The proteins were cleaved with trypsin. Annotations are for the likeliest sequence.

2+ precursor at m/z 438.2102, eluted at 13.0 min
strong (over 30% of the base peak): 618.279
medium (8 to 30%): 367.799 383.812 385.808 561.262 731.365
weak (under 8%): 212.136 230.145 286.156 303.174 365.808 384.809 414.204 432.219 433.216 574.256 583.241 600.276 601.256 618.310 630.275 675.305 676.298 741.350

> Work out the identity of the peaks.
303.174: y_2 +QR
432.219: y_3 +E
561.262: y_4 +E
618.279: y_5 +G
731.365: y_6 +L
414.204: y_3-18
600.276: y_5-18
601.256: y_5-17

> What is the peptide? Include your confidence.
[+57.0215]-SLGEEQR (confidence 0.85); or something else (confidence 0.15)

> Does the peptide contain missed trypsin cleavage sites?
Zero.

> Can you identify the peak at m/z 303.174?
m/z 303.174 = y_2; the last 2 residues (QR), charge 1+.

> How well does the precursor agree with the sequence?
Referenced to the computed m/z of 438.2145, the error is -9.8 ppm.